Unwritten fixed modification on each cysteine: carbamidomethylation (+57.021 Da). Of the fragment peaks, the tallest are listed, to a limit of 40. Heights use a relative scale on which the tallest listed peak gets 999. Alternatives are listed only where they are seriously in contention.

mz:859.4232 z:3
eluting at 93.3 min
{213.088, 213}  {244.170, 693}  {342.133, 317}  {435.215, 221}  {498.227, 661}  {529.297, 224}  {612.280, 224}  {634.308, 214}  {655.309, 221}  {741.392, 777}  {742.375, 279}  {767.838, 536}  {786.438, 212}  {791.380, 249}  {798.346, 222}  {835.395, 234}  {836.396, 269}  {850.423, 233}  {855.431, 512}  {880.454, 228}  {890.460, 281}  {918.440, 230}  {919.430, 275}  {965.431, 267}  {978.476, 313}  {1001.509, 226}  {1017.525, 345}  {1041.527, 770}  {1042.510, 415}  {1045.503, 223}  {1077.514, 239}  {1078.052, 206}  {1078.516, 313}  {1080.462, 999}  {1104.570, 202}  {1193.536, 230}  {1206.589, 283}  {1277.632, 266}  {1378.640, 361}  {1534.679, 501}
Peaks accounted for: 244.170 y2, 529.297 y5, 741.392 y7, 855.431 y8, 1041.527 y9, 791.380 b7, 890.460 b8, 918.440 b17++, 835.395 y16-NH3++, 1206.589 b23-H2O++, 498.227 internal PDGID
Top hit: FGAK(carb)CIAVGESDGSIWNPDGIDPK, probability 0.35 / another sequence or form, probability 0.65
Observed mass: 2575.248 Da

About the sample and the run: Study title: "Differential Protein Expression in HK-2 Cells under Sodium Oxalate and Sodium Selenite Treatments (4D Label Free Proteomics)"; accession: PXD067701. Sampled organism(s): Homo sapiens. Experimental condition: strain: HK-2; material: cells. Peptides were produced with trypsin as the protease. For these measurements the instrument was Q Exactive and fragmentation was done by HCD.